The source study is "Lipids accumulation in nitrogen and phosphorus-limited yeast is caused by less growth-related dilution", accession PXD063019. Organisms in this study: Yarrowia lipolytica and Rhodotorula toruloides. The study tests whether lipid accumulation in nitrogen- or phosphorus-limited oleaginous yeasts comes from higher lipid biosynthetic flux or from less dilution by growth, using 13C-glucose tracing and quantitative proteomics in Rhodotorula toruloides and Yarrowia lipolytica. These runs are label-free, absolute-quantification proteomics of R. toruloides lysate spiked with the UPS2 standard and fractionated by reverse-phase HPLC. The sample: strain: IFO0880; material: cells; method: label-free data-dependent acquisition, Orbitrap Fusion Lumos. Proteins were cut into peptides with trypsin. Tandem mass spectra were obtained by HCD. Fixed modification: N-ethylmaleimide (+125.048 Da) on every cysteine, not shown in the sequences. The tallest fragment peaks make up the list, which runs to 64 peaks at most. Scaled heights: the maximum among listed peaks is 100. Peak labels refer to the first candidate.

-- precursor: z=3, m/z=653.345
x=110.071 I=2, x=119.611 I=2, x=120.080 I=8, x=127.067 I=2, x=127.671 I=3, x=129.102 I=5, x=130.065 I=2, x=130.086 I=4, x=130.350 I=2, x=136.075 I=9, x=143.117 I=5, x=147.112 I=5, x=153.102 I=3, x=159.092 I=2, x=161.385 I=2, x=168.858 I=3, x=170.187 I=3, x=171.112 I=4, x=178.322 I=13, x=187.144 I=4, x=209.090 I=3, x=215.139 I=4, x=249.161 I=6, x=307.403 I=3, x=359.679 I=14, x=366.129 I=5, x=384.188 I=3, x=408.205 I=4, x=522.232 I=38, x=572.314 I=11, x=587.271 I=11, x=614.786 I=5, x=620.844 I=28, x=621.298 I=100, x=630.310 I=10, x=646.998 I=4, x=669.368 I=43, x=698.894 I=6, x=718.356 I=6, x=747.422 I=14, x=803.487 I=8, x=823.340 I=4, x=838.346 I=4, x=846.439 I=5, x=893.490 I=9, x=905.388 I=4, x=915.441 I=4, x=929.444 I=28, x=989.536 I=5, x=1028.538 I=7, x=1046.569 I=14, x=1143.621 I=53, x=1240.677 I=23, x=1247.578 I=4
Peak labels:
129.102,y1-H2O
130.086,y1-NH3
136.075,imm. Y
147.112,y1
187.144,internal LT-CO
215.139,internal LT
359.679,b6++
366.129,internal SYD
408.205,b7++
522.232,b4
572.314,y11++
620.844,y12++
621.298,b5
669.368,y13++
718.356,b6
803.487,y7
1046.569,y10
1143.621,y11
1240.677,y12
Proposed peptides:
* RSYDVPPPGGESLELTLK - 90%
Modifications: none; Theoretical neutral mass: 1957.0157 Da; Explained intensity: 66%; Bond coverage: 7 of 17; Order not fixed by the main ion series: R1-D4, G9-E11, S12-L17